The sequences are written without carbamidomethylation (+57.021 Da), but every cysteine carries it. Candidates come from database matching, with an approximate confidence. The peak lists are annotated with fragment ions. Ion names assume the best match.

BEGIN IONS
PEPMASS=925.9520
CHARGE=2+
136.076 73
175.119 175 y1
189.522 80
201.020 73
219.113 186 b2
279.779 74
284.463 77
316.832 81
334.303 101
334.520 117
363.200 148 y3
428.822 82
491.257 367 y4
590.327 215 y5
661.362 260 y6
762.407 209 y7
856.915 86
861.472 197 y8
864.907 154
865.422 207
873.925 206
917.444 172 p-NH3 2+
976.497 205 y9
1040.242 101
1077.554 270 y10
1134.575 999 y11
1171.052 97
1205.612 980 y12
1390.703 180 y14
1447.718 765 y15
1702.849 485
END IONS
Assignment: FAGQGGQAGTDVTAVQSTR
Conf.: near certain
Not ruled out: none in contention
PTMs: none; Monoisotopic mass: 1849.8919 Da; Error: -1.3 ppm; Matched intensity: 72%; Bond coverage: 14 of 18; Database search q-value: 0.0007; Measured neutral mass: 1849.889 Da; Order not fixed by the main ion series: F1-A2, G3-Q4, G6-Q7, S17-T18

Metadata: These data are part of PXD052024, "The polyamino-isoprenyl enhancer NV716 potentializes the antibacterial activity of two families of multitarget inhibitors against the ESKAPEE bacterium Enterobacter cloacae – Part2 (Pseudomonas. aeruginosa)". The material is from Pseudomonas aeruginosa BWHPSA046. Target proteins of the cyclophostin/cyclipostin analog inhibitor probe CyC32yne were captured from a total lysate of Pseudomonas aeruginosa PAO1 by click-chemistry activity-based protein profiling. Probe-treated lysate was compared with a DMSO control lysate by label-free proteomics. Proteolysis: trypsin. Acquisition was done on Q Exactive Plus. Processing: isotope clusters collapsed and converted to charge 1; other peaks left as measured.